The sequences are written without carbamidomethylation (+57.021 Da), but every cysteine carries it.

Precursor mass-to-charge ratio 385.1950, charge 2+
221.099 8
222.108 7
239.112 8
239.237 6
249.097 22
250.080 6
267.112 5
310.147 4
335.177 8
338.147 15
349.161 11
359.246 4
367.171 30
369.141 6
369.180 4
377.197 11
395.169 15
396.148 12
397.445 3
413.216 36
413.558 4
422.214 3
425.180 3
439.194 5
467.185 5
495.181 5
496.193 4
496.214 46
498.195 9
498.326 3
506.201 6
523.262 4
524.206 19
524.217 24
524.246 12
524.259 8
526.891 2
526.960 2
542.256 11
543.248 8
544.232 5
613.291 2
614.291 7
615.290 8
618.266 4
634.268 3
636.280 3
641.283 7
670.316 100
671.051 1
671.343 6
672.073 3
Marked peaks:
413.216: y3 +HEK
542.256: y4 +E
613.291: y5 +A
670.316: y6 +G
524.246: y4-H2O
338.147: int. AEH
395.169: int. GAEH
467.185: int. AEHE
Best match: VGAEHEK 0.95
PTMs: none
Precursor error: -1.5 ppm
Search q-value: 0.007
Source protein: Glutamate--cysteine ligase (CCNA_03527, A0A0H3CDJ0)
Residues: 33-39
Organism: Caulobacter vibrioides
Residues whose order the peaks leave open: H5-K7

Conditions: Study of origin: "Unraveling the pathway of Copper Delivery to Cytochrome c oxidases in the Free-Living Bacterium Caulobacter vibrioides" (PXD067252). Organism of origin: Caulobacter vibrioides NA1000. The protease used was trypsin. Measured on timsTOF Pro.